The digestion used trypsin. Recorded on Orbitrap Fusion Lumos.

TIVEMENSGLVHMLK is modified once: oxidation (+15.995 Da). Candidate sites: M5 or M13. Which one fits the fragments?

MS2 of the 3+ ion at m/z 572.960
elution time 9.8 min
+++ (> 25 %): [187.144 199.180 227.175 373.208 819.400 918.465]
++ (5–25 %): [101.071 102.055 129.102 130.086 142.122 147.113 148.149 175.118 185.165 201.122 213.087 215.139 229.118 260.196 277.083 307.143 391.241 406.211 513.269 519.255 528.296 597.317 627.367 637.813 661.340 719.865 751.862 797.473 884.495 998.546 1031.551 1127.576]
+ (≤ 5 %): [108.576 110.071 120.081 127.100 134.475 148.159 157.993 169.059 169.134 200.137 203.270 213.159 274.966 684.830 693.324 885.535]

The signal assigned to y4 at 528.296, y7 at 797.473 and y8 at 884.495 is compatible with M5 and not with M13. The peptide is TIVEM(ox)ENSGLVHMLK, with the modification on M5.

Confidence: almost certain, 99%
Explained peaks:
102.055	Imm-E
110.071	Imm-H
129.102	y1-H2O
130.086	y1-NH3
147.113	y1
187.144	a2
215.139	b2
260.196	y2
391.241	y3
528.296	y4
627.367	y5
637.813	y11²⁺
693.324	y12-H2O²⁺
751.862	y13²⁺
797.473	y7
884.495	y8
998.546	y9
1127.576	y10